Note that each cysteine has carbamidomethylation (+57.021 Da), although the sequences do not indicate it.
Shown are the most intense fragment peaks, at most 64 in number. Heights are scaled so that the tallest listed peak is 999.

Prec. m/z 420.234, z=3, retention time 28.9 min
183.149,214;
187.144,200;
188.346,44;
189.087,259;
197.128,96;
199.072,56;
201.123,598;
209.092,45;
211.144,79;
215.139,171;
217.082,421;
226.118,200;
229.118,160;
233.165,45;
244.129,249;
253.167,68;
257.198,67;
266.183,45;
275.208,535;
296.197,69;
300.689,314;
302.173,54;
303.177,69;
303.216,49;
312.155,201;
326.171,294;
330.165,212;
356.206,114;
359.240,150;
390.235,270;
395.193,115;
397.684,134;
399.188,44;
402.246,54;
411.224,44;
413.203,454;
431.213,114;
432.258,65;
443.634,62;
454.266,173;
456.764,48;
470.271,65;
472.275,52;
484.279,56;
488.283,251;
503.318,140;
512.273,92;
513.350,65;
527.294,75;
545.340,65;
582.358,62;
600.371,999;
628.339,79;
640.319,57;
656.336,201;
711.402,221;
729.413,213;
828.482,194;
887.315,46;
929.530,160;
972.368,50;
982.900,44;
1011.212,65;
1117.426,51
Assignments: 275.208 [y2]; 390.235 [y3]; 503.318 [y4]; 600.371 [y5]; 300.689 [y5 2+]; 729.413 [y6]; 828.482 [y7]; 929.530 [y8]; 217.082 [b2]; 330.165 [b3]; 431.213 [b4]; 257.198 [y2-H2O]; 582.358 [y5-H2O]; 711.402 [y6-H2O]; 356.206 [y6-H2O 2+]; 199.072 [b2-H2O]; 312.155 [b3-H2O]; 413.203 [b4-H2O]; 512.273 [b5-H2O]; 189.087 [a2]; 302.173 [a3]; 183.149 [internal PI-CO]; 187.144 [internal LT-CO]; 197.128 [internal LT-H2O]; 201.123 [internal TV]; 211.144 [internal PI]; 215.139 [internal LT]; 229.118 [internal DL]; 244.129 [internal DK]; 326.171 [internal VEP]; 454.266 [internal PIDK]
Candidate: TDLTVEPIDKK
Confidence: very strong, 99%
Alternatives: n/a
Modified residues: none
Bonds covered: 8 of 10
Neutral mass: 1257.680 Da
Probable co-eluting peptide: LREQEIEALR [z=3] - 359.240 [y3]; 488.283 [y4]; 527.294 [b4]; 656.336 [b5]

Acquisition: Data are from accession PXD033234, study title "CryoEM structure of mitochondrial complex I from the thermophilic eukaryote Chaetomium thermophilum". The biological source of the sample is Thermochaetoides thermophila. Experimental condition: material: purified mitochondrial complex I. Digestion of the proteins employed trypsin. Acquired on Orbitrap Fusion Lumos with HCD.